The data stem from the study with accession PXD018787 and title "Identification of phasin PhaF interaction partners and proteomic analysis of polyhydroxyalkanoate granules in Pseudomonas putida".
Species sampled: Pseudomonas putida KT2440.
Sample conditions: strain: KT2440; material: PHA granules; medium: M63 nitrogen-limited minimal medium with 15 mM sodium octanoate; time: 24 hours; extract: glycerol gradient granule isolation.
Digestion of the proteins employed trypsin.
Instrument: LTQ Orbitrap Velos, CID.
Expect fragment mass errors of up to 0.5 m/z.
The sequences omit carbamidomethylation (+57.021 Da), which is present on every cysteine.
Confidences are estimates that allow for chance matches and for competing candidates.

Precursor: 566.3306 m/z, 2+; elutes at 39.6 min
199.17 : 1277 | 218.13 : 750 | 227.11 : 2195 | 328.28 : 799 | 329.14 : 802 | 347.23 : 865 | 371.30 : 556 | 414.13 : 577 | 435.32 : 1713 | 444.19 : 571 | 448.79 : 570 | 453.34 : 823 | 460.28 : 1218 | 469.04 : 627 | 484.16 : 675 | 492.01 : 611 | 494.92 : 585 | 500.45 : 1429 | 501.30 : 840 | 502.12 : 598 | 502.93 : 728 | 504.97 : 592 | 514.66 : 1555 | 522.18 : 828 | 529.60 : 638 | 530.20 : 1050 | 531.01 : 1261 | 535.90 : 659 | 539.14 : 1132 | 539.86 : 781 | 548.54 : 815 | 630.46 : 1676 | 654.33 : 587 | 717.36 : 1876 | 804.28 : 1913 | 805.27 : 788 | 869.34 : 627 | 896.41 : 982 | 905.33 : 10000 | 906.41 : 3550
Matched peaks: y_2 218.13, y_3 347.23, y_4 460.28, y_6 630.46, y_7 717.36, y_8 804.28, y_9 905.33, y_9++ 453.34, b_2 227.11, b_3 328.28, y_3-H2O 329.14, b_5-H2O 484.16, b_7-H2O 654.33, b_9-H2O 896.41, a_2 199.17, y_8 isotope 805.27, y_9 isotope 906.41
Ranking:
1. ILTSSAVIEAK (prob. 99%)
Modified residues: none
Molecular formula: C50H90N12O17
Calculated monoisotopic mass: 1130.6547 Da
Error: -7.1 ppm
Cleavages seen: 7 of 10
Neutral mass: 1130.647 Da